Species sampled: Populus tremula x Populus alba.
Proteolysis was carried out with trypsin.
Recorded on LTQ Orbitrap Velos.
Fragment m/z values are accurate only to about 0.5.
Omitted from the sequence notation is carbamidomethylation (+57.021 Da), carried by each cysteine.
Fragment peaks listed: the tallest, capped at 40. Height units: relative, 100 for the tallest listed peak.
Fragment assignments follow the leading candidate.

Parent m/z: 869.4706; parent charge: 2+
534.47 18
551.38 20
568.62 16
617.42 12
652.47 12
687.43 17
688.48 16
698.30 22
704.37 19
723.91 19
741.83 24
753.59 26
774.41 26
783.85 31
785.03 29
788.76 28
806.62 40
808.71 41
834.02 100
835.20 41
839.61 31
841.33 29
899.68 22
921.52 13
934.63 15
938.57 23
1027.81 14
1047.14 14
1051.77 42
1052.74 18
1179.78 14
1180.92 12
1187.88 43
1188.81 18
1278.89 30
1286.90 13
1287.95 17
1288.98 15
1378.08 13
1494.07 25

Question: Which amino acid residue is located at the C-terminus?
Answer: Lysine, symbol K.

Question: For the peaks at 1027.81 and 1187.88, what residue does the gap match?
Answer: That is a gap of 160.07, so it matches cysteine (C) with carbamidomethylation (residue mass 160.03).

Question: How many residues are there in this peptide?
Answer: Residue count: 17.

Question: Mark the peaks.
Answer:
y(9)	899.68
y(10) +Q	1027.81
y(11) +C	1187.88
y(12) +V	1286.90
y(16)++	841.33
b(6)	551.38
b(8) +CQ	839.61
b(9) +V	938.57
b(10) +I	1051.77
b(12) +GA	1179.78
b(13) +V	1278.89
y(15)-H2O++	788.76
b(6)-NH3	534.47
b(10) isotope	1052.74
b(12) isotope	1180.92
y(11) isotope	1188.81

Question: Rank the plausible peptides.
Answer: GSIGHVCQVIGAVVDVK
ID confidence: 0.99

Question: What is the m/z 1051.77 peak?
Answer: m/z 1051.77 is labelled b(10), which refers to the first 10 residues (GSIGHVCQVI), charge 1+.

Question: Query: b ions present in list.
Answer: b6, b8, b9, b10, b12 and b13.

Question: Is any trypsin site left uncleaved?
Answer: It has none.

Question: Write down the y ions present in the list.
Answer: y9, y10, y11, y12 and y16.